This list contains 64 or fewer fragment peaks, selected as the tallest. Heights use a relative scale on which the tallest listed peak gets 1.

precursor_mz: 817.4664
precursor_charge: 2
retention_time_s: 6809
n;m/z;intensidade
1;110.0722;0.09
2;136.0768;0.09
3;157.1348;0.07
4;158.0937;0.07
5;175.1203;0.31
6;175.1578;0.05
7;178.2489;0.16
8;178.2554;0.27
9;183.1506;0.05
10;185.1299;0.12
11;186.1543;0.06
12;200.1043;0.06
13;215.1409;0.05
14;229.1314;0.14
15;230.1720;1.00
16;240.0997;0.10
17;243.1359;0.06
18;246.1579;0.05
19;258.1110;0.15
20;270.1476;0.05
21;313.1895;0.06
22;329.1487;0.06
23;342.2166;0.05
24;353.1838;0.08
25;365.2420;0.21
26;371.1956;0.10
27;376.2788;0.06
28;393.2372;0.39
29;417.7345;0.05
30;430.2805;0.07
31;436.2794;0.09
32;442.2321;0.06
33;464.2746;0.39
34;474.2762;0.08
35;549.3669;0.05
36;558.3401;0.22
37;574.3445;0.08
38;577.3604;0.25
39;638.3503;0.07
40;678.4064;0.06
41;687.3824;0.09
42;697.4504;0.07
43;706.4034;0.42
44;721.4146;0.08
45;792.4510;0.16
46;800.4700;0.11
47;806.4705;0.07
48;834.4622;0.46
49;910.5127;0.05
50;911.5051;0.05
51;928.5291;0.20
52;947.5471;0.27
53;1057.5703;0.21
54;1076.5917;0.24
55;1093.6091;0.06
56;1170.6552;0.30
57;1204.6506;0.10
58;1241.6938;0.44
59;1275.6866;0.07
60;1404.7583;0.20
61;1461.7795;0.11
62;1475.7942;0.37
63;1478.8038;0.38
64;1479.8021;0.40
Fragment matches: y(1) +R 175.1203, y(2) +A 246.1579, y(4) +AL 430.2805, y(5) +Q 558.3401, y(6) +E 687.3824, y(7) +L 800.4700, y(8) +Q 928.5291, y(9) +E 1057.5703, y(10) +L 1170.6552, y(11) +A 1241.6938, b(1) +[TMT6plex]-Y 393.2372, b(2) +A 464.2746, b(3) +L 577.3604, b(4) +E 706.4034, b(5) +Q 834.4622, b(6) +L 947.5471, b(7) +E 1076.5917, b(8) +Q 1204.6506, b(9) +A 1275.6866, y(1)-NH3 158.0937, y(2)-NH3 229.1314, y(3)-NH3 342.2166, y(8)-H2O 910.5127, y(8)-NH3 911.5051, a(1) 365.2420, a(2) 436.2794, a(3) 549.3669, a(4) 678.4064, a(5) 806.4705, int AL-CO 157.1348, int AL 185.1299, int QA 200.1043, int LE-CO 215.1409, int EQ-H2O 240.0997, int LE 243.1359, int EQ 258.1110, int QAL 313.1895, int EQA 329.1487, int LEQ-H2O 353.1838, int LEQ 371.1956, int ALEQ 442.2321, imm Y 136.0768, whole tag 230.1720
Likeliest peptide: [TMT6plex]-YALEQLEQALAR (very high)
Elemental formula: C70[13C]4H121N18[15N]O22 | Explained intensity: 72% | Bond coverage: 11 of 11 | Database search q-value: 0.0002 | From protein: Secretion protein HlyD family protein (Dhaf_2115, B8FS13) | Protein positions: 79-90 | Organism: Desulfitobacterium hafniense | Residues whose order the peaks leave open: none

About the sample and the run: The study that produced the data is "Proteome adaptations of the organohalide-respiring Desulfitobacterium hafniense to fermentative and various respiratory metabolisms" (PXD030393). In terms of species, the sample is from Desulfitobacterium hafniense DCB-2. Sample conditions: strain: DCB-2; material: cells; extract: OFF-Gel peptide fraction; fraction: 02. Proteolytic enzyme: trypsin. The measurements used Orbitrap Fusion Lumos as the mass spectrometer and HCD for fragmentation.